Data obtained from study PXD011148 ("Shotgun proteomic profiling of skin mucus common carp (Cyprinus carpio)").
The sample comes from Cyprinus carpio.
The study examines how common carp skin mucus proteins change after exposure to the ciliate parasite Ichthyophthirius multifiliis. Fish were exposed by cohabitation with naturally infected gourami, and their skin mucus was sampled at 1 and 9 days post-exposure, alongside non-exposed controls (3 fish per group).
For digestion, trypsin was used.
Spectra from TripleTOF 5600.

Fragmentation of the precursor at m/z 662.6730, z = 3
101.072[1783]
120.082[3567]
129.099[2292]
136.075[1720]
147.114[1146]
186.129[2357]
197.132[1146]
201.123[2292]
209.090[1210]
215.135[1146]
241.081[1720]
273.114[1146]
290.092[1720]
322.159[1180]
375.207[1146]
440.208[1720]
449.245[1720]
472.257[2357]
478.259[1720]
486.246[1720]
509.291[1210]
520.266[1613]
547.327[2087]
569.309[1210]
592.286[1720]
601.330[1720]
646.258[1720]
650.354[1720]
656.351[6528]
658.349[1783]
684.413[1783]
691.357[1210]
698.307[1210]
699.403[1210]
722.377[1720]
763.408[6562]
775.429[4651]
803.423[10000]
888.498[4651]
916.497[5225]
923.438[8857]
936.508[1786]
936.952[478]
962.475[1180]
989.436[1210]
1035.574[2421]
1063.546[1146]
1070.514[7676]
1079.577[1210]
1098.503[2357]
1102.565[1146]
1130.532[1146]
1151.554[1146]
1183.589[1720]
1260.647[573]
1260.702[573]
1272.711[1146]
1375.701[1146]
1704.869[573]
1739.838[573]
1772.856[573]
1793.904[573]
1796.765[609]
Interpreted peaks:
mz,ion
147.114,y1
547.327,y4
763.408,y6
923.438,y7
1070.514,y8
1183.589,y9
509.291,b5
656.351,b6
803.423,b7
916.497,b8
775.429,a7
120.082,imm(F)
Ranked matches:
#1 RPPSAFFIFC[Carbamidomethyl]SEFRPK: secure
Precursor mass error: -0.5 ppm
Bonds covered: 8 of 15
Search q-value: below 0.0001
Precursor neutral mass: 1984.997 Da
Residues whose order the peaks leave open: R1-A5, S11-E12, F13-P15